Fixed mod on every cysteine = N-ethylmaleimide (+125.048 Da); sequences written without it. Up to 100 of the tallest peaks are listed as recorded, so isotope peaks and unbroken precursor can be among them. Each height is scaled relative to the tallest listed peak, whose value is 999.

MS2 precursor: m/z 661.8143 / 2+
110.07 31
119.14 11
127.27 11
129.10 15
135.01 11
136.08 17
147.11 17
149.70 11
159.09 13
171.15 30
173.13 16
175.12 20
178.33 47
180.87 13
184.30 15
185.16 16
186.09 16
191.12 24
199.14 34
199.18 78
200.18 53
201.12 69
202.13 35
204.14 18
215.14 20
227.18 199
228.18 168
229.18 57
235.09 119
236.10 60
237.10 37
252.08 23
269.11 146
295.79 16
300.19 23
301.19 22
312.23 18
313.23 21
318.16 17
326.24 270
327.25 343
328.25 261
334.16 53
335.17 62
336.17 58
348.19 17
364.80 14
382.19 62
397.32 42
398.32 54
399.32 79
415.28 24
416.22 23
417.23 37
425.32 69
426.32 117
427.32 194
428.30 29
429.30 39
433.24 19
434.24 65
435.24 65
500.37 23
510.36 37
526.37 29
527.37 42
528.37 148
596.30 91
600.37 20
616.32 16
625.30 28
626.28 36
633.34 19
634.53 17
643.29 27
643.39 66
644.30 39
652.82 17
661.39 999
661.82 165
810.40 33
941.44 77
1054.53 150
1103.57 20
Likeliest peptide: MHLMYSLGADGK, very high
Mods: none | Elemental formula: C57H91N15O17S2 | Mass error: -1.4 ppm | Share of listed intensity explained: 15% | Backbone bonds with an ion: 6 of 11 | Precursor neutral mass: 1321.614 Da | Order not shown by the fragments: Y5-D10
Assignments: Imm-H 110.07, y1-H2O 129.10, Imm-Y 136.08, y1 147.11, y2 204.14, b2 269.11, b3 382.19, y11++ 596.30, p-H2O++ 652.82, p++ 661.82, y8 810.40, y9 941.44, y10 1054.53

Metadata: Organisms in this study: Yarrowia lipolytica and Rhodotorula toruloides. Protease used: trypsin. Fragmentation method: HCD.